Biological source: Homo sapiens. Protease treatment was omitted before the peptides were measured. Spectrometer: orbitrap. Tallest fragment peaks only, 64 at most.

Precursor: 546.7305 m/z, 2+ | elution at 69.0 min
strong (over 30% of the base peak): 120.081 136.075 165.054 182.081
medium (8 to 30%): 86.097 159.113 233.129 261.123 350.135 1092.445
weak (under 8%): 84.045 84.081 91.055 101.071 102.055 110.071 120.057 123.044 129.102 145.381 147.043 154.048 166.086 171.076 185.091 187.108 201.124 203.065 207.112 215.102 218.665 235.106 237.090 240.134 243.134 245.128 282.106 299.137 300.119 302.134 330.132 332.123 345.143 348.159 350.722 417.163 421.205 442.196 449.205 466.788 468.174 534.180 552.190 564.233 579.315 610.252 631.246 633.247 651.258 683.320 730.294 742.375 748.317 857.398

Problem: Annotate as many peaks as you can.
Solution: 120.08: imm(F), 136.08: imm(Y), 182.08: y1, 185.09: int(SP), 187.11: int(DV-CO), 203.07: int(SD), 207.11: a2, 215.10: int(DV), 233.13: int(PY-CO), 235.11: b2, 261.12: int(PY), 282.11: int(DSP-H2O), 300.12: int(DSP), 302.13: int(SDV), 330.13: int(DVD), 332.12: b3-H2O, 345.14: y2, 350.14: b3, 417.16: int(SDVD), 421.21: a4, 442.20: y3, 449.21: b4, 564.23: b5, 633.25: b6-H2O, 651.26: b6, 730.29: b7-H2O, 748.32: b7, 1092.45: prec

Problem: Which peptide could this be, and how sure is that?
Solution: FSDVDSPYY 0.99